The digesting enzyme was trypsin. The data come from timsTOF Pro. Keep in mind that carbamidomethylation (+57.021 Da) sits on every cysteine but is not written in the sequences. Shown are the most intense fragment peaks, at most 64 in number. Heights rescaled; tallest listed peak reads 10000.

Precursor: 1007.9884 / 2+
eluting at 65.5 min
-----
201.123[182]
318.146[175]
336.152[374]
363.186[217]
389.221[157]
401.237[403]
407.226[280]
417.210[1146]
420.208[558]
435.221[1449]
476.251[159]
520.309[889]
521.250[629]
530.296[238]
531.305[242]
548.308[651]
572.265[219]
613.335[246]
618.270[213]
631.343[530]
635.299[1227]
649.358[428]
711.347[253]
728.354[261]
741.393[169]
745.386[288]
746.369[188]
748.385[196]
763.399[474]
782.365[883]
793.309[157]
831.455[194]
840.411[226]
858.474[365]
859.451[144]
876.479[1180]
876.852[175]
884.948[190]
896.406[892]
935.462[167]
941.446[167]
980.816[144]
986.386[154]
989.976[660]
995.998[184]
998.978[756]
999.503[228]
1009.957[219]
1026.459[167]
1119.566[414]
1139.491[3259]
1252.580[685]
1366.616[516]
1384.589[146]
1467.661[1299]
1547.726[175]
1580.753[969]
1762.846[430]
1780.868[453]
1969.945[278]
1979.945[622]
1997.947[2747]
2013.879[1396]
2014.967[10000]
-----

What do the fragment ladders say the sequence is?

The precursor, m/z 1007.9884 with charge state 2+, has neutral mass 2013.962 Da.

Beginning at water plus a proton (19.018), read the y ions from the C-terminus:
y? 363.186: +344.168 = a gap, left open
y? 420.208: +57.022 = G
y? 521.250: +101.042 = T
y? 635.299: +114.049 = N
y? 782.365: +147.066 = F
y? 896.406: +114.041 = N
y? 1139.491: +243.085 = tentatively D + Q, or E + N, or G + W, order unknown
y? 1252.580: +113.089 = L/I
y? 1366.616: +114.036 = N
y? 1467.661: +101.045 = T
y? 1580.753: +113.092 = L/I
y? 1780.868: +200.115 = tentatively L/I + S, or T + V, order unknown
Between the last y ion and the whole peptide (MH+): 234.10 = tentatively A + Y, or F + S, or H + P, order unknown

b ladder, starting at 1.007 for a proton, read from the N-terminus:
b? 336.152: +335.145 = a gap, left open
b? 435.221: +99.069 = V
b? 548.308: +113.087 = L/I
b? 649.358: +101.050 = T
b? 763.399: +114.041 = N
b? 876.479: +113.080 = L/I
b? 1119.566: +243.087 = tentatively D + Q, or E + N, or G + W, order unknown

The complement of y 1780.868 lies 101.04 from b 336.152: T

Together the steps give <234.10>TVLTNL<243.087>NFNTG<344.168>, with each open stretch written as its mass. Leu and Ile weigh the same, so both are written L.

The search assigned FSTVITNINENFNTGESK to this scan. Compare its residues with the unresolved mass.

234.10 = FS (calculated 234.100)
243.087 = NE (calculated 243.086)
344.168 = ESK (calculated 344.170)
The whole peptide comes to 2013.964 Da, against 2013.962 measured.

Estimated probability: 99%
Labelled peaks:
2014.967	parent
1139.491	y10
435.221	b4
1467.661	y13
635.299	y6
876.479	b8
417.210	b4-H2O
1580.753	y14
896.406	y8
520.309	a5
782.365	y7
998.978	parent-H2O^2+
1252.580	y11
548.308	b5
521.250	y5
420.208	y4
631.343	b6-H2O
1366.616	y12
763.399	b7
1780.868	y16
1762.846	y16-H2O
649.358	b6
1119.566	b10
401.237	int STVI
336.152	b3
858.474	b8-H2O
745.386	b7-H2O
407.226	a4
530.296	b5-H2O
840.411	y15^2+
363.186	y3
618.270	y6-NH3
746.369	b7-NH3
201.123	int TV
318.146	b3-H2O
859.451	b8-NH3